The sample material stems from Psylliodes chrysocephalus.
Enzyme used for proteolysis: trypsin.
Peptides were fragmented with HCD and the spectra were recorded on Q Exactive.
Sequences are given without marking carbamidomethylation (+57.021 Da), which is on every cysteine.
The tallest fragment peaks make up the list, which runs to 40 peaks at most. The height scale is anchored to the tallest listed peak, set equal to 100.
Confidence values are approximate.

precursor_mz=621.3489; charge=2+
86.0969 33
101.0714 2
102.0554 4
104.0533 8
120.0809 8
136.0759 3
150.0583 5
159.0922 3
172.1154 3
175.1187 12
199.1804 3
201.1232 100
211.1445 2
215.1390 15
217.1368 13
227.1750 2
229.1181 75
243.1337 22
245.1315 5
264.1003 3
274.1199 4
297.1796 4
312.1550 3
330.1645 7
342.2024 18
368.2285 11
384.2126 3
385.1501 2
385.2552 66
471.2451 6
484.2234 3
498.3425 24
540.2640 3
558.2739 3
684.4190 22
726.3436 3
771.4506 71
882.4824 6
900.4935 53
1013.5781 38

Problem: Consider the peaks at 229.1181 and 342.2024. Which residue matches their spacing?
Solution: The distance between the peaks is 113.0843, which fits the residue mass of leucine or isoleucine (L/I), 113.0841.

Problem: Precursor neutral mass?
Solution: 1240.683 Da, where the mass equals 2 times (m/z − 1.00728).

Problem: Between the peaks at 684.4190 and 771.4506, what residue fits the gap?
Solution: A residue mass of 87.0320, that of serine (S), matches the observed gap of 87.0316.

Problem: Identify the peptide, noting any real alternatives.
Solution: DILESWIPIR - confident

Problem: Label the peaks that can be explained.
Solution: 175.1187 y1; 385.2552 y3; 498.3425 y4; 684.4190 y5; 771.4506 y6; 900.4935 y7; 1013.5781 y8; 229.1181 b2; 342.2024 b3; 471.2451 b4; 558.2739 b5; 368.2285 y3-NH3; 882.4824 y7-H2O; 540.2640 b5-H2O; 726.3436 b6-H2O; 201.1232 a2; 199.1804 internal IL-CO; 211.1445 internal IP; 215.1390 internal LE-CO; 227.1750 internal IL; 243.1337 internal LE; 274.1199 internal SW; 312.1550 internal LES-H2O; 330.1645 internal LES; 86.0969 immonium L/I; 102.0554 immonium E; 159.0922 immonium W

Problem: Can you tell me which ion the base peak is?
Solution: The peak at m/z 201.1232 is assigned to a2, which represents the first 2 residues (DI), charge 1+, minus CO.

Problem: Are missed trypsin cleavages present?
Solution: Missed sites: 0.

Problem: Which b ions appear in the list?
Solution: b2, b3, b4 and b5.